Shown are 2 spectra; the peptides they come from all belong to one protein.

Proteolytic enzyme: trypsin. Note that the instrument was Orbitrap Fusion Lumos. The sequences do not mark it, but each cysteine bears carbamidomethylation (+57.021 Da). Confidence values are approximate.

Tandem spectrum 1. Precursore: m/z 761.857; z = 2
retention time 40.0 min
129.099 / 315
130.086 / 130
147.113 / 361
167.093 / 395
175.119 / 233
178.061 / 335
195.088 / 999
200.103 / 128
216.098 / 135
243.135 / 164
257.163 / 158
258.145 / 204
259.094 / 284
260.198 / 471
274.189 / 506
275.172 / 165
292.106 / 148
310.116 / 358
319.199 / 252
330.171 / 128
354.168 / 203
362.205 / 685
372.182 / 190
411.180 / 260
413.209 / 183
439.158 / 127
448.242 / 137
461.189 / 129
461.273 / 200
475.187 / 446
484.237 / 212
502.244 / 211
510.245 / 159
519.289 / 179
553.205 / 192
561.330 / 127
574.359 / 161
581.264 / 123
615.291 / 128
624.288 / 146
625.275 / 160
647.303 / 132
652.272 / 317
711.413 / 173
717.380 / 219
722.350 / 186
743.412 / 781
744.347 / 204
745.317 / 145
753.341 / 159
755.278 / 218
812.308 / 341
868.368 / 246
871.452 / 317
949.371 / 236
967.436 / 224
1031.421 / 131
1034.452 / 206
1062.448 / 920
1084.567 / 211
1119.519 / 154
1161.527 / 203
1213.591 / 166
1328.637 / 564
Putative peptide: GHDENVCHLVSQK
P(correct): 0.99
Other possibilities: none found
Assignments:
129.099 / 315 ?
130.086 / 130 y1-NH3
147.113 / 361 y1
167.093 / 395 a2
175.119 / 233 ?
178.061 / 335 ?
195.088 / 999 b2
200.103 / 128 ?
216.098 / 135 internal-SQ
243.135 / 164 ?
257.163 / 158 y2-H2O
258.145 / 204 y2-NH3
259.094 / 284 ?
260.198 / 471 ?
274.189 / 506 ?
275.172 / 165 y2
292.106 / 148 b3-H2O
310.116 / 358 b3
319.199 / 252 ?
330.171 / 128 ?
354.168 / 203 ?
362.205 / 685 y3
372.182 / 190 ?
411.180 / 260 internal-CHL
413.209 / 183 ?
439.158 / 127 b4
448.242 / 137 ?
461.189 / 129 ?
461.273 / 200 y4
475.187 / 446 b8++
484.237 / 212 ?
502.244 / 211 ?
510.245 / 159 ?
519.289 / 179 ?
553.205 / 192 b5
561.330 / 127 ?
574.359 / 161 y5
581.264 / 123 b10++
615.291 / 128 ?
624.288 / 146 ?
625.275 / 160 ?
647.303 / 132 ?
652.272 / 317 b6
711.413 / 173 y6
717.380 / 219 ?
722.350 / 186 ?
743.412 / 781 ?
744.347 / 204 ?
745.317 / 145 ?
753.341 / 159 precursor-NH3++
755.278 / 218 ?
812.308 / 341 b7
868.368 / 246 ?
871.452 / 317 y7
949.371 / 236 b8
967.436 / 224 ?
1031.421 / 131 ?
1034.452 / 206 a9
1062.448 / 920 b9
1084.567 / 211 y9
1119.519 / 154 ?
1161.527 / 203 b10
1213.591 / 166 y10
1328.637 / 564 y11

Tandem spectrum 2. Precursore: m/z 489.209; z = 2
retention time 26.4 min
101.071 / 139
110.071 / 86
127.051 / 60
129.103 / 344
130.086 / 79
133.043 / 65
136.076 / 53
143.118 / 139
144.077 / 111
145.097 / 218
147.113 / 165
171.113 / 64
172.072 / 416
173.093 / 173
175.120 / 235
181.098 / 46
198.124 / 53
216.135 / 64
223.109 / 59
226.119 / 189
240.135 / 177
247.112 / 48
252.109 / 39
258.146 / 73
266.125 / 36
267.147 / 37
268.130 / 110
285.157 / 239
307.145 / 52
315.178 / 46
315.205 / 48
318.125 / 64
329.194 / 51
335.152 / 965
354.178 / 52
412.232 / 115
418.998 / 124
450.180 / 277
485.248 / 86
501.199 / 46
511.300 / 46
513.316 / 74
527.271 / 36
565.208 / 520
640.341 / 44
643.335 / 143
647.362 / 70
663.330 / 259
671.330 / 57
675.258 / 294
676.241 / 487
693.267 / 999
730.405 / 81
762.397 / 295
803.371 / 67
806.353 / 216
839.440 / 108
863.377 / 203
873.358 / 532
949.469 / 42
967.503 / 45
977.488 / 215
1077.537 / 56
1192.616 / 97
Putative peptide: NGLQDDCR
P(correct): 0.99
Other possibilities: none found
Assignments:
101.071 / 139 immonium Q
110.071 / 86 ?
127.051 / 60 ?
129.103 / 344 ?
130.086 / 79 ?
133.043 / 65 immonium C(cam)
136.076 / 53 ?
143.118 / 139 internal-GL-CO
144.077 / 111 a2
145.097 / 218 ?
147.113 / 165 ?
171.113 / 64 internal-GL
172.072 / 416 b2
173.093 / 173 ?
175.120 / 235 y1
181.098 / 46 ?
198.124 / 53 ?
216.135 / 64 ?
223.109 / 59 ?
226.119 / 189 ?
240.135 / 177 ?
247.112 / 48 ?
252.109 / 39 ?
258.146 / 73 ?
266.125 / 36 ?
267.147 / 37 b3-H2O
268.130 / 110 b3-NH3
285.157 / 239 b3
307.145 / 52 ?
315.178 / 46 ?
315.205 / 48 ?
318.125 / 64 y2-NH3
329.194 / 51 ?
335.152 / 965 y2
354.178 / 52 ?
412.232 / 115 ?
418.998 / 124 ?
450.180 / 277 y3
485.248 / 86 ?
501.199 / 46 ?
511.300 / 46 ?
513.316 / 74 ?
527.271 / 36 ?
565.208 / 520 y4
640.341 / 44 ?
643.335 / 143 ?
647.362 / 70 ?
663.330 / 259 ?
671.330 / 57 ?
675.258 / 294 y5-H2O
676.241 / 487 y5-NH3
693.267 / 999 y5
730.405 / 81 ?
762.397 / 295 ?
803.371 / 67 ?
806.353 / 216 y6
839.440 / 108 ?
863.377 / 203 y7
873.358 / 532 ?
949.469 / 42 ?
967.503 / 45 ?
977.488 / 215 ?
1077.537 / 56 ?
1192.616 / 97 ?

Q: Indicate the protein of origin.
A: Uncharacterized protein (g.17744, A0A1B6F1K6, Cuerna arida).

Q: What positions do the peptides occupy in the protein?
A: GHDENVCHLVSQK (53-65), NGLQDDCR (134-141).

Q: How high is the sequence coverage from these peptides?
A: The protein has 189 residues and they cover 21 of them (11%).